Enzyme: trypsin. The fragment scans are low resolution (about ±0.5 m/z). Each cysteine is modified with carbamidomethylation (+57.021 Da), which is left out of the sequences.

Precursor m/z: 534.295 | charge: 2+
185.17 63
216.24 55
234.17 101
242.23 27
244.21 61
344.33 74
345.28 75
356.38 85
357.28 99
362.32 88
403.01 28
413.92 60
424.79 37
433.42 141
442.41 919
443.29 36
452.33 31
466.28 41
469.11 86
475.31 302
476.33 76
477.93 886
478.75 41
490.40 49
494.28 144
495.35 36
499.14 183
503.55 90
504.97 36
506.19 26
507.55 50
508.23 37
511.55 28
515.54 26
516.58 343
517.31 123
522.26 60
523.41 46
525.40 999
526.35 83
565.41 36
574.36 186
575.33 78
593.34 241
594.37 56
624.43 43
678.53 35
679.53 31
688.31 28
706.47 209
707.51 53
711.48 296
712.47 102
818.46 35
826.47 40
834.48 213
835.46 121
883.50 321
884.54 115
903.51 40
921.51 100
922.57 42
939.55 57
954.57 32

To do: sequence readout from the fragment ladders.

The uncharged mass of the precursor at m/z 534.295 (2+) is 1066.575 Da.

y fragments, read from the C-terminus, starting with one water and one proton (19.018):
y2 234.17: +215.15 = a gap that could be K/Q + S, or N + T
y3 362.32: +128.15 = K/Q
y4 475.31: +112.99 = L/I
y5 574.36: +99.05 = V
y6 711.48: +137.12 = H
y7 826.47: +114.99 = D
y8 883.50: +57.03 = G
y9 954.57: +71.07 = A
MH+ minus the last y ion: 113.01 = L/I

Start at 1.007 (a proton) and follow the b series from the N-terminus:
b2 185.17: +184.16 = a gap that could be A + L/I, or P + S
b3 242.23: +57.06 = G
b4 357.28: +115.05 = D
b5 494.28: +137.00 = H
b6 593.34: +99.06 = V
b7 706.47: +113.13 = L/I
b8 834.48: +128.01 = K/Q
b9 921.51: +87.03 = S
Delta (MH+ - H2O - last b): 128.06 = K/Q

The peptide comes out as LAGDHVIQSK, calculated mass 1066.577 Da. Telling L from I or K from Q takes more than these masses.

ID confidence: very strong, 99%
Identified fragments: 234.17 y2 +SK | 362.32 y3 +Q | 475.31 y4 +I | 574.36 y5 +V | 711.48 y6 +H | 356.38 y6^2 | 826.47 y7 +D | 883.50 y8 +G | 442.41 y8^2 | 954.57 y9 +A | 477.93 y9^2 | 185.17 b2 +LA | 242.23 b3 +G | 357.28 b4 +D | 494.28 b5 +H | 593.34 b6 +V | 706.47 b7 +I | 834.48 b8 +Q | 921.51 b9 +S | 216.24 y2-H2O | 345.28 y3-NH3 | 433.42 y8-H2O^2 | 903.51 b9-H2O | 466.28 a5 | 525.40 precursor-H2O^2 | 495.35 b5+i | 594.37 b6+i | 707.51 b7+i | 712.47 y6+i | 835.46 b8+i | 884.54 y8+i | 922.57 b9+i